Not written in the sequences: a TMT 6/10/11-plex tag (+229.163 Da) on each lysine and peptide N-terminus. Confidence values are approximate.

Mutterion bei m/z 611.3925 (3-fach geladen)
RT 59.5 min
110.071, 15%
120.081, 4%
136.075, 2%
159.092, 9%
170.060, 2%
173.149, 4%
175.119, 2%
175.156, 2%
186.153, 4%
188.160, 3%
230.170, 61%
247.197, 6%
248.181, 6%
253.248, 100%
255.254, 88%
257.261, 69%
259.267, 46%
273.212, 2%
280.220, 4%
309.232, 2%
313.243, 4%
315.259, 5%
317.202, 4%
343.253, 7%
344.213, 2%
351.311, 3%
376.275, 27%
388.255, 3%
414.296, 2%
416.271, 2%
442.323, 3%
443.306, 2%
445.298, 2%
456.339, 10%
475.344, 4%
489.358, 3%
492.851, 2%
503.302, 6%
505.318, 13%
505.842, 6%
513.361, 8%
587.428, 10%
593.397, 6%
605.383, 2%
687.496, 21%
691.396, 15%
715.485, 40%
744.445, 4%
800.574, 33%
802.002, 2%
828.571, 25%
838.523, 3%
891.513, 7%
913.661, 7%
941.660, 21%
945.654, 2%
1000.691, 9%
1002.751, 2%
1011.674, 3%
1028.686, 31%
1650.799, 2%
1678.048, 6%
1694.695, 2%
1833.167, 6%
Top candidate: KQILSIWEK 0.99
Elemental formula: C78[13C]12H149N16[15N]3O20 | Calculated mass: 1831.1540 Da | Mass error: +0.9 ppm | Share of listed intensity explained: 42% | Species: Pisum sativum | Precursor neutral mass: 1831.156 Da
Fragment matches: imm W = 159.09; cleaved tag = 230.17; y1 = 376.28; y2 = 505.32; b5-18^2 = 505.84; b1 = 587.43; parent-18^3 = 605.38; a2 = 687.50; y3 = 691.40; b2 = 715.49; a3 = 800.57; b3 = 828.57; y5 = 891.51; a4 = 913.66; b4 = 941.66; a5 = 1000.69; b5 = 1028.69

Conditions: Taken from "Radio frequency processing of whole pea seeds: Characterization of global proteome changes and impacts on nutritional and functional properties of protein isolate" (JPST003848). The sample was sourced from Lathyrus oleraceus subsp. oleraceus. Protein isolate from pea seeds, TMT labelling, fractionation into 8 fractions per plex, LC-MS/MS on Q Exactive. Conditions of this sample: material: seed protein isolate. Peptides were produced with trypsin as the protease. Mass spectrometer: Q Exactive.